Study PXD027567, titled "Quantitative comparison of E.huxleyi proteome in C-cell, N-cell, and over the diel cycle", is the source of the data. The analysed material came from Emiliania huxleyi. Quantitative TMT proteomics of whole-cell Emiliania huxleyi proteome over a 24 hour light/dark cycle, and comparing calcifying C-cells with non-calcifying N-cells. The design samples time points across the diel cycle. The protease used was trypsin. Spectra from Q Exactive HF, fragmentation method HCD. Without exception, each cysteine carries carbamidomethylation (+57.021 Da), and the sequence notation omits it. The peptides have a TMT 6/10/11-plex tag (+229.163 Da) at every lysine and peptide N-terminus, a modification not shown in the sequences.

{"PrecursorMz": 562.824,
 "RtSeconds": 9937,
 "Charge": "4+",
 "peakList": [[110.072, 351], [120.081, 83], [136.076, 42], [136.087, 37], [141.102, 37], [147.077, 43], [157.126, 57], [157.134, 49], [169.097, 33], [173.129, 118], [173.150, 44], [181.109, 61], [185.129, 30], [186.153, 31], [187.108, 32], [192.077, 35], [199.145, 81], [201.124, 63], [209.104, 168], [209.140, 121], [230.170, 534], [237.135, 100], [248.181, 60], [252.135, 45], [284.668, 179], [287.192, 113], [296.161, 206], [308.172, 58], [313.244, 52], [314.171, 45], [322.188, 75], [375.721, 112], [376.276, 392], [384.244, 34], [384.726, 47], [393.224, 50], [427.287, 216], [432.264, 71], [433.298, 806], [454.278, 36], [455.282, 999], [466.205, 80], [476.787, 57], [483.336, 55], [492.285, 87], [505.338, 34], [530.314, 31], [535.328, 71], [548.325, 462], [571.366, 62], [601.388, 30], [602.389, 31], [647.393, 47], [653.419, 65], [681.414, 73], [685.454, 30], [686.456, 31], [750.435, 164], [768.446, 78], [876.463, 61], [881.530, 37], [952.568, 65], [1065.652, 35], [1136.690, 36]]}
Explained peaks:
ion	m/z
immonium H	110.072
internal PA-CO	141.102
internal LA-CO	157.134
internal PA	169.097
internal LS-CO	173.129
internal AH-CO	181.109
internal LA	185.129
internal LS	201.124
internal AH	209.104
internal HV-CO	209.140
whole tag	230.170
internal HV	237.135
b1	287.192
internal P(ox)LS-H2O	296.161
internal AHV	308.172
internal P(ox)LS	314.171
internal LAH	322.188
y1	376.276
b2	384.244
internal ALAH	393.224
a3	427.287
y2	433.298
b3	455.282
internal HVND	466.205
y3-H2O	530.314
y3	548.325
y4	647.393
a5	653.419
b5	681.414
b6-H2O	750.435
b6	768.446
y6	876.463
b7	881.530
b8	952.568
b9	1065.652
b10	1136.690
Proposed peptide: GPAP(ox)LSLALAHVNDVDGK 75%; else none of these 25%